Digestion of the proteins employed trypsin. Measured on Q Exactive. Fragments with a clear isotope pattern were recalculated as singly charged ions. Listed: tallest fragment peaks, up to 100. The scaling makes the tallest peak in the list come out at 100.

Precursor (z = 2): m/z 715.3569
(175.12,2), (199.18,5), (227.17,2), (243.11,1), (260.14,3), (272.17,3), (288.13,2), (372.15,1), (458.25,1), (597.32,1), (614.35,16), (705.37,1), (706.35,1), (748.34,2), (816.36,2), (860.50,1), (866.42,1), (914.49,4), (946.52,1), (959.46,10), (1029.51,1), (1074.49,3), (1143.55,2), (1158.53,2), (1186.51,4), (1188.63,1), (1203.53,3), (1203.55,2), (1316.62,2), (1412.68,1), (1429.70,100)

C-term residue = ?
Arginine, i.e. R.

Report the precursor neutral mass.
Subtract 1.00728 from the m/z and multiply the result by 2: 1428.699 Da.

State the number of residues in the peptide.
Its length is 11 residues.

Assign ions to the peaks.
175.12 (y1), 272.17 (y2), 614.35 (y4), 959.46 (y7), 1074.49 (y8), 1203.55 (y9), 1316.62 (y10), 227.17 (b2), 816.36 (b7), 1158.53 (b9), 597.32 (y4-NH3), 1186.51 (y9-NH3), 199.18 (a2), 706.35 (prec-H2O++), 1429.70 (prec)

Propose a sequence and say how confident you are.
LIEDTEDWRPR
Chance of being right: 99%
Not ruled out: none close

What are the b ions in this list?
b2, b7 and b9.

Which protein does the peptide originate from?
PDZ and LIM domain protein 5 (PDLIM5, Q96HC4), residues 264 to 274.